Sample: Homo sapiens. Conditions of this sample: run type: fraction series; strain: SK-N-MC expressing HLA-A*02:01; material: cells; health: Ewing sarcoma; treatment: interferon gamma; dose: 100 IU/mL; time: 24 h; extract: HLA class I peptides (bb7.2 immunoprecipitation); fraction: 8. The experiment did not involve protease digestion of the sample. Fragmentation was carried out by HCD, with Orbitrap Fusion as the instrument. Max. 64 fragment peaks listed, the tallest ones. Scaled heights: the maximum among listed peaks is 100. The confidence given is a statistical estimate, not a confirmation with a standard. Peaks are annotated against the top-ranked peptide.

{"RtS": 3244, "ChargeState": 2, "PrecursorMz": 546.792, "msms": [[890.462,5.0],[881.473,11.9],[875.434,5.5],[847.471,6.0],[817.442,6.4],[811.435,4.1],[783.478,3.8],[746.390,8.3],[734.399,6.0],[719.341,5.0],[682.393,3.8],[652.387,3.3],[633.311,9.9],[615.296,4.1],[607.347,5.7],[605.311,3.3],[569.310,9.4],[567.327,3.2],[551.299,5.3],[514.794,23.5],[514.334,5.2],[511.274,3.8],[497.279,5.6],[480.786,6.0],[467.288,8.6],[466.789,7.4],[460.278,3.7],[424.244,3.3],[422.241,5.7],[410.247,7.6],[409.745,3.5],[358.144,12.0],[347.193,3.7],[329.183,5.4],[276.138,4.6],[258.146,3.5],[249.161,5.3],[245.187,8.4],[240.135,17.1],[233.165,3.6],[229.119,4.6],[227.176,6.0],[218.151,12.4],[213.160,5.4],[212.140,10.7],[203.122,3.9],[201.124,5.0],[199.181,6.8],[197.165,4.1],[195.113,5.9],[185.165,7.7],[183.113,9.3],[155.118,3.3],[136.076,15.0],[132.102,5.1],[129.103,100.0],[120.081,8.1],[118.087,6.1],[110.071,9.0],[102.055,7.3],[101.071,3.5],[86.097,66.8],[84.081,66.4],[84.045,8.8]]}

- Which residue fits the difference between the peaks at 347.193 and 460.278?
  They sit 113.085 apart, and that matches leucine or isoleucine (L/I) (residue mass 113.084).

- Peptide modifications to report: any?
  Yes - cyclisation to pyroglutamate on the N-terminus and oxidation on M3.

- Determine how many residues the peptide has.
  9 residues long.

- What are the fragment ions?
  218.151 y(2) +KA, 347.193 y(3) +E, 460.278 y(4) +I, 607.347 y(5) +F, 358.144 b(3) +(pyro)-QVM(ox), 633.311 b(5) +KF, 746.390 b(6) +I, 875.434 b(7) +E, 201.124 y(2)-NH3, 329.183 y(3)-H2O, 422.241 b(4)-CH4SO, 569.310 b(5)-CH4SO, 615.296 b(5)-H2O, 682.393 b(6)-CH4SO, 811.435 b(7)-CH4SO, 84.045 a(1), 183.113 a(2), 605.311 a(5), 514.794 precursor-CH4SO++, 84.081 immonium K-NH3, 86.097 immonium L/I, 101.071 immonium Q, 102.055 immonium E, 120.081 immonium F

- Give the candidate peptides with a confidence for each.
  (pyro)-QVM(ox)KFIEKA 0.99

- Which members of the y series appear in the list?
  y2, y3, y4 and y5.

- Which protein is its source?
  GPN-loop GTPase 1 (GPN1, Q9HCN4), residues 104 to 112.